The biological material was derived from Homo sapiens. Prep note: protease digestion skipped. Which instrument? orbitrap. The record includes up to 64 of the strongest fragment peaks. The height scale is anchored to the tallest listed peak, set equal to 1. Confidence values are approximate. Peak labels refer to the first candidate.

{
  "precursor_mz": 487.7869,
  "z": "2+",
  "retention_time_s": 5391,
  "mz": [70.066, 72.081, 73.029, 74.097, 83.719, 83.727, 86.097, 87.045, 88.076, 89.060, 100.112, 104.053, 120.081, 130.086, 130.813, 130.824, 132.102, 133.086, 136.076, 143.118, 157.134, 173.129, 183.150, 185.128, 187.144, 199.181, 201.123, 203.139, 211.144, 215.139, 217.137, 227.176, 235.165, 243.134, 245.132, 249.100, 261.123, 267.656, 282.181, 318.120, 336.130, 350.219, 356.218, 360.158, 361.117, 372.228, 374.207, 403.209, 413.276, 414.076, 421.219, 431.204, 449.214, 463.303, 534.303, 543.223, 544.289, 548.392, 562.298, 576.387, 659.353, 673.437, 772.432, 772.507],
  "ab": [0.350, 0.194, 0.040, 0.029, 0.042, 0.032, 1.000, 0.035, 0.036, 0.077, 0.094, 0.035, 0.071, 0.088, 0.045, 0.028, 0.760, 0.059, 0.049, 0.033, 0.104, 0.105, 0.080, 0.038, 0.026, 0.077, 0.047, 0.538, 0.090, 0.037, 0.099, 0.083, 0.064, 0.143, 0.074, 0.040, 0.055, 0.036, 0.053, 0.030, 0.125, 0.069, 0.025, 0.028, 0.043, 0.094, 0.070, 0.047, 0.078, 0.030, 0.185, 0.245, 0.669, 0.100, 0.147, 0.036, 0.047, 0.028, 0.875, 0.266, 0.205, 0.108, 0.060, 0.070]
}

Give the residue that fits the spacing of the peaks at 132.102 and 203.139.
Observed 71.037, residue mass 71.037, matched to alanine (A).

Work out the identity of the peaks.
132.102 [y1 +L], 203.139 [y2 +A], 413.276 [y4 +PL], 249.100 [b2 +(-17.03)-QH], 336.130 [b3 +S], 449.214 [b4 +I], 562.298 [b5 +I], 659.353 [b6 +P], 772.432 [b7 +L], 185.128 [y2-H2O], 318.120 [b3-H2O], 431.204 [b4-H2O], 544.289 [b5-H2O], 421.219 [a4], 534.303 [a5], 173.129 [internal SI-CO], 183.150 [internal IP-CO], 199.181 [internal II-CO], 201.123 [internal SI], 211.144 [internal IP], 227.176 [internal II], 282.181 [internal PLA], 70.066 [imm. P], 86.097 [imm. L/I]

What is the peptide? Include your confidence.
(-17.03)-QHSIIPLAL
Confidence: secure, 99%

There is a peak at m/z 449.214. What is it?
The signal at m/z 449.214 is annotated b4: the first 4 residues (QHSI), charge 1+.

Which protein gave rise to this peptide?
Tensin-1 (TNS1, Q9HBL0), residues 1660 to 1668.

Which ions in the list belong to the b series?
b2, b3, b4, b5, b6 and b7.

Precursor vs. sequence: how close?
The m/z calculates to 487.7871, so the error is -0.4 ppm.